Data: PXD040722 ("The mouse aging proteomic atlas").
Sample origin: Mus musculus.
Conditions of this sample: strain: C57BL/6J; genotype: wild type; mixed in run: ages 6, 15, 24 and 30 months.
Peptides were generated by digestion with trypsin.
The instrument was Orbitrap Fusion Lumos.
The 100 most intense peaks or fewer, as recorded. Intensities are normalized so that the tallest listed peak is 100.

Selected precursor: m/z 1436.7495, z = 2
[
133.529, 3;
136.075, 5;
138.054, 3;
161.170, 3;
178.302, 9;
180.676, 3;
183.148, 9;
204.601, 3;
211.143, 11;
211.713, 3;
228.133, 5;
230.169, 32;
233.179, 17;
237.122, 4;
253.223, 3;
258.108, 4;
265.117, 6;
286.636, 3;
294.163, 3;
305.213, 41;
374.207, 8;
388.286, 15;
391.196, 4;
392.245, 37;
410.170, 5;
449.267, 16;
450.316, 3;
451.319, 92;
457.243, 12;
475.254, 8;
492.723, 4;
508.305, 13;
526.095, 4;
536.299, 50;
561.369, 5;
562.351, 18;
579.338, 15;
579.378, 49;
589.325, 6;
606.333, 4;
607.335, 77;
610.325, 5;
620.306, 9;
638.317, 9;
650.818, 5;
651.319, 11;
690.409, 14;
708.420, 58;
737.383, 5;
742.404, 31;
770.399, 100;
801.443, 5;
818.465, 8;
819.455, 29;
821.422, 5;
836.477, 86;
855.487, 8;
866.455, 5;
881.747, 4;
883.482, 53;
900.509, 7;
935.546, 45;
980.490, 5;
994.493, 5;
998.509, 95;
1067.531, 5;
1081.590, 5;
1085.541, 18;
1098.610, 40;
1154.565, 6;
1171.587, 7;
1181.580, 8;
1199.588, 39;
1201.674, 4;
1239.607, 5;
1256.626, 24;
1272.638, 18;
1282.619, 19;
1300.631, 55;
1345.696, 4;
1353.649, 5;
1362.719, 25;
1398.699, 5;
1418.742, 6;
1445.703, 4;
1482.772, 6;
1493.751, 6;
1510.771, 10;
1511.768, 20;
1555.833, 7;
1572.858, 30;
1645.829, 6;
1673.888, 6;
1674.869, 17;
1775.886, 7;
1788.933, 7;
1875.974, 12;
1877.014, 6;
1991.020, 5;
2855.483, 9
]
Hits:
#1 (+304.21)-SGSAYLDSNTPLYTYVQEQK(+304.21) (99%)
Modified residues: a TMTpro tag on the N-terminus and a TMTpro tag on K20; Monoisotopic mass: 2871.4787 Da; Matched intensity: 79%; Bond coverage: 17 of 19; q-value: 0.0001; Protein: Filaggrin-2 (Flg2, Q2VIS4); Observed mass: 2871.484 Da; Residues the ladder does not order: P11-L12, Y13-T14
Interpreted peaks:
ion	m/z
y1	451.319
y2	579.378
y3	708.420
y4	836.477
y5	935.546
y6	1098.610
y8	1362.719
y10	1572.858
b1	392.245
b2	449.267
b3	536.299
b4	607.335
b5	770.399
b6	883.482
b7	998.509
b8	1085.541
b9	1199.588
b10	1300.631
b12	1510.771
y2-H2O	561.369
y2-NH3	562.351
y3-H2O	690.409
y4-H2O	818.465
y4-NH3	819.455
y6-NH3	1081.590
y8-NH3	1345.696
y10-NH3	1555.833
b4-H2O	589.325
b7-H2O	980.490
b8-H2O	1067.531
b9-H2O	1181.580
b10-H2O	1282.619
b12-NH3	1493.751
a3	508.305
a4	579.338
a5	742.404
a6	855.487
a9	1171.587
a10	1272.638
a12	1482.772
internal PL-CO	183.148
internal PL	211.143
internal VQ	228.133
internal YT-CO	237.122
internal QE	258.108
internal YT	265.117
internal PLY	374.207
internal YVQ	391.196
internal TPLY	475.254
internal PLYTY	638.317
internal PLYTYV	737.383
immonium Y	136.075
cleaved tag	305.213